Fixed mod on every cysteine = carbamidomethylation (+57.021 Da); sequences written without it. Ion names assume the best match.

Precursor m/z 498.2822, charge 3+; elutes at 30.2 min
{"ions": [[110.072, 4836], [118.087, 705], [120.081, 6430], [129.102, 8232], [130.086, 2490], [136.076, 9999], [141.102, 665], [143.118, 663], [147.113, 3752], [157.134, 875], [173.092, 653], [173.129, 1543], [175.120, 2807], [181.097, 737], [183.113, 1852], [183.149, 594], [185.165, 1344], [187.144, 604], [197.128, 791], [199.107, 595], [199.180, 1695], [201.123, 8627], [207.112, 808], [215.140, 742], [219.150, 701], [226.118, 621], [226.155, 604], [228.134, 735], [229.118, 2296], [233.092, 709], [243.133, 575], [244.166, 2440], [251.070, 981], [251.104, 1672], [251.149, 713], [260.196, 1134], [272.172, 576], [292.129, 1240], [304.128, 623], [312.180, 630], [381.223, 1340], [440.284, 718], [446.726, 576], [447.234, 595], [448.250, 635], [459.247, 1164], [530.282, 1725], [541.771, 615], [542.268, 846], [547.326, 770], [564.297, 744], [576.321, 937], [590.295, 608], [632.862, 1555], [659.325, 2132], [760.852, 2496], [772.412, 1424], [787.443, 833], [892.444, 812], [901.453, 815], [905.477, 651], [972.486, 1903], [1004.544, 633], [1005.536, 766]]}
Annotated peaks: 110.072 imm. H; 129.102 y1-H2O; 130.086 y1-NH3; 136.076 imm. Y; 147.113 y1; 187.144 y3(2+); 201.123 a2; 229.118 b2; 260.196 y2; 576.321 y9(2+); 632.862 y10(2+); 787.443 y6
Sequences that fit:
1. DLLNLHHNYIIK 99%
Modifications: none | Share of listed intensity explained: 44% | Backbone bonds with an ion: 6 of 11 | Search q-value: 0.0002 | Observed mass: 1491.825 Da | Stretches of unproven order: D1-L2, N4-H6, H7-Y9
Likely interfering peptide: LDYQAEIEAFHR/3 at m/z 497.91, with 175.120 y1; 312.180 y2; 459.247 y3; 530.282 y4; 659.325 y5; 772.412 y6; 901.453 y7; 972.486 y8

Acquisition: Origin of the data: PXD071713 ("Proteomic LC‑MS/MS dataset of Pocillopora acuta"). Source species: Pocillopora acuta. Digest: trypsin. Fragment spectra were generated by HCD and measured on Q Exactive HF.